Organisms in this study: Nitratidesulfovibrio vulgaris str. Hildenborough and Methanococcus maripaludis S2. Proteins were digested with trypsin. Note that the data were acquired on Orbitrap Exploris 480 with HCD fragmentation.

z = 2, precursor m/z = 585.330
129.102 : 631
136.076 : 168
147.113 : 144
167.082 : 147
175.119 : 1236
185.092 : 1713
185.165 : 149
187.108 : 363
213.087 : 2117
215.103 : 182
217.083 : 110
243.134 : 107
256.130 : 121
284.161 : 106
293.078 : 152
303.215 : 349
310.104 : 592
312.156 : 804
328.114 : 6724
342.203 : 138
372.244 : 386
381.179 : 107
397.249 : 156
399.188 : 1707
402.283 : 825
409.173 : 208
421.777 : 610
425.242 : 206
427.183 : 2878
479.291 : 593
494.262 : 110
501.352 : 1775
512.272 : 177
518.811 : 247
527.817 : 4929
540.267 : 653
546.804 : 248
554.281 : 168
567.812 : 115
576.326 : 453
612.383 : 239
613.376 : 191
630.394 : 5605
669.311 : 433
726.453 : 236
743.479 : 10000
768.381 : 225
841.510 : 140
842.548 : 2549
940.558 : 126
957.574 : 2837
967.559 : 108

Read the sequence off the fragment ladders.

Taking the precursor at m/z 585.330 with its charge of 2+, we get a neutral mass of 1168.645 Da.

Reading the y ions from the C-terminus, with water plus a proton (19.018) as the start:
y1 175.119: +156.101 = R
y2 303.215: +128.096 = K
y3 402.283: +99.068 = V
y4 501.352: +99.069 = V
y5 630.394: +129.042 = E
y6 743.479: +113.085 = L/I
y7 842.548: +99.069 = V
y8 957.574: +115.026 = D
Gap from the last y ion to MH+: 212.08 = possibly D + P

b ladder, read from the N-terminal end, beginning with a proton (1.007):
b2 213.087: +212.080 = possibly D + P
b3 328.114: +115.027 = D
b4 427.183: +99.069 = V
b5 540.267: +113.084 = L/I
b6 669.311: +129.044 = E
b7 768.381: +99.070 = V
MH+ - H2O - last b ion: 383.26 = an unresolved gap

Sequence with mass gaps: (212.080 Da)DVLEVVKR. L = Leu or Ile.

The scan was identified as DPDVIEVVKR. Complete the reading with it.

The gap of 212.080 is DP, calculated 212.080.
The peptide's calculated mass is 1168.645 Da.

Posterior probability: 99%
Marked peaks:
175.119 → y1
185.092 → a2
187.108 → int(DV-CO)
213.087 → b2
215.103 → int(DV)
243.134 → int(IE)
303.215 → y2
310.104 → b3-H2O
312.156 → int(PDV)
328.114 → b3
342.203 → int(VIE)
372.244 → y6 2+
399.188 → a4
402.283 → y3
409.173 → b4-H2O
421.777 → y7 2+
425.242 → int(PDVI)
427.183 → b4
479.291 → y8 2+
501.352 → y4
512.272 → a5
518.811 → y9-H2O 2+
527.817 → y9 2+
540.267 → b5
554.281 → int(PDVIE)
576.326 → precursor-H2O 2+
612.383 → y5-H2O
630.394 → y5
669.311 → b6
726.453 → y6-NH3
743.479 → y6
768.381 → b7
842.548 → y7
957.574 → y8